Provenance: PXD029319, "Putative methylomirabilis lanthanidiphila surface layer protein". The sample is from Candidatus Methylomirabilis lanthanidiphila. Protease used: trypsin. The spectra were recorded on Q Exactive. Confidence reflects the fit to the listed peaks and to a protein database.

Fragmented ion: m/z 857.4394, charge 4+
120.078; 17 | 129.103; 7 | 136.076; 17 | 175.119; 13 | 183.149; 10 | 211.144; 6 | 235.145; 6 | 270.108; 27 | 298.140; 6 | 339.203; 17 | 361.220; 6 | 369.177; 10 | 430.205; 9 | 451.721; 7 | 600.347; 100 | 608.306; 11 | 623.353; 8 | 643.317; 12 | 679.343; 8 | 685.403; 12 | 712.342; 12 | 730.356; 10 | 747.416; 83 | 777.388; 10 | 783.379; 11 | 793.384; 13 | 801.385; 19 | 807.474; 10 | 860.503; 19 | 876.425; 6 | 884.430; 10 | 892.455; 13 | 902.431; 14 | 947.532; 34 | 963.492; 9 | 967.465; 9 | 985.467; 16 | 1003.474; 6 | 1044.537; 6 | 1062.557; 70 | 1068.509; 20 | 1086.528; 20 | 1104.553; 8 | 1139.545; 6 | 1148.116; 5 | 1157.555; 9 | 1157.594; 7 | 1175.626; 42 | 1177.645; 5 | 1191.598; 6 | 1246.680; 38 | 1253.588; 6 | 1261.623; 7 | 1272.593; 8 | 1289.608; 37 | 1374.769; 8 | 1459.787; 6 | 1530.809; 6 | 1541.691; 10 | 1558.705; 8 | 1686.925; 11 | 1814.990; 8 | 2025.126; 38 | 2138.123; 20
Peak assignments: {"y(1)": 175.119, "y(3)": 361.220, "y(6)": 600.347, "y(7)": 747.416, "y(8)": 860.503, "y(9)": 947.532, "y(10)": 1062.557, "y(12)": 1246.680, "y(14)": 1459.787, "y(21)": 2138.123, "b(4)": 430.205, "b(7)": 643.317, "b(9)": 801.385, "b(10)": 902.431, "b(10)²⁺": 451.721, "b(11)": 1003.474, "b(14)": 1289.608, "b(17)": 1558.705, "b(8)-H2O": 712.342, "b(9)-H2O": 783.379, "b(10)-H2O": 884.430, "b(11)-H2O": 985.467, "b(12)-H2O": 1086.528, "b(13)-H2O": 1157.555, "b(14)-NH3": 1272.593, "b(17)-NH3": 1541.691, "a(14)": 1261.623, "int. PL-CO": 183.149, "int. PL": 211.144, "int. PGD": 270.108, "int. PLQ": 339.203, "int. PGDPLQ": 608.306, "int. PLQANV": 623.353}
Assignment: RSADGGVSATTTANPGDPLQANVAIDSLFPAASVR (0.99)
Calculated mass: 3425.7175 Da
Matched intensity: 66%
Species: Candidatus Methylomirabilis
Stretches of unproven order: R1-D4, G5-V7, S8-A9, T12-N14, P15-D17, P18-A21, N22-V23, A24-I25, P30-A32, S33-V34